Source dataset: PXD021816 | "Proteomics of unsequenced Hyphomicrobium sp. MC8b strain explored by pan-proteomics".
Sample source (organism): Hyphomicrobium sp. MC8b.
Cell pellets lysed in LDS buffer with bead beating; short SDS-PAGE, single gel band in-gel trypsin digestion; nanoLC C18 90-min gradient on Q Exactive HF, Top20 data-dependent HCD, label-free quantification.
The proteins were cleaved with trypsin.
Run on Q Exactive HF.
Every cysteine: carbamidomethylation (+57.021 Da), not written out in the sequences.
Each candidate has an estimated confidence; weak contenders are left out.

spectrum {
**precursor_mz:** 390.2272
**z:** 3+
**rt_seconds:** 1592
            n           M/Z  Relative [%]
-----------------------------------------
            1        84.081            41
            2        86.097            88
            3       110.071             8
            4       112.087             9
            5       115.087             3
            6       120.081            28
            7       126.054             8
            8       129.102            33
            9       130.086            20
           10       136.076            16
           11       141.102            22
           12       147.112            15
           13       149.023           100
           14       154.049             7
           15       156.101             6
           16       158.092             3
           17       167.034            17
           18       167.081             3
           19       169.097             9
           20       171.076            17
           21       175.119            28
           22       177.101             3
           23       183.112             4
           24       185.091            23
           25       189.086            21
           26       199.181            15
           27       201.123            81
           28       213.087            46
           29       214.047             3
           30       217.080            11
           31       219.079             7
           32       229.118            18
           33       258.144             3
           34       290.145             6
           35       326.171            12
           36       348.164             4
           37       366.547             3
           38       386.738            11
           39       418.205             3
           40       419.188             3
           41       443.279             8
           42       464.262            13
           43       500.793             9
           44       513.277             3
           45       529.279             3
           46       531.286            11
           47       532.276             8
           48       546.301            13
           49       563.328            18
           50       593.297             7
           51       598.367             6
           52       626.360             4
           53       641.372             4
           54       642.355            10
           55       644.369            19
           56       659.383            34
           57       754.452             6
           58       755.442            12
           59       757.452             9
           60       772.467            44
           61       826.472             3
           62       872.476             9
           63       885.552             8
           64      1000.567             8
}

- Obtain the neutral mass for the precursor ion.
  1167.660 Da, where the mass equals 3 times (m/z − 1.00728).

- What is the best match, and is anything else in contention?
  APDIIIRNEK
Confidence in the match: confident, 99%
Other candidates: none found

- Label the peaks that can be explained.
  86.097	L/I immonium
772.467	y6+
84.081	K-NH3 immonium
659.383	y5+
129.102	y1-H2O+
141.102	a2+
130.086	y1-NH3+
147.112	y1+
546.301	y4+
326.171	internal PDI
755.442	y6-NH3+
386.738	y6++
642.355	y5-NH3+
500.793	y8++
169.097	b2+
112.087	R-NH3 immonium
885.552	y7+
443.279	y7++
754.452	y6-H2O+
641.372	y5-H2O+
258.144	y2-H2O+
366.547	y9+++
513.277	internal IRNE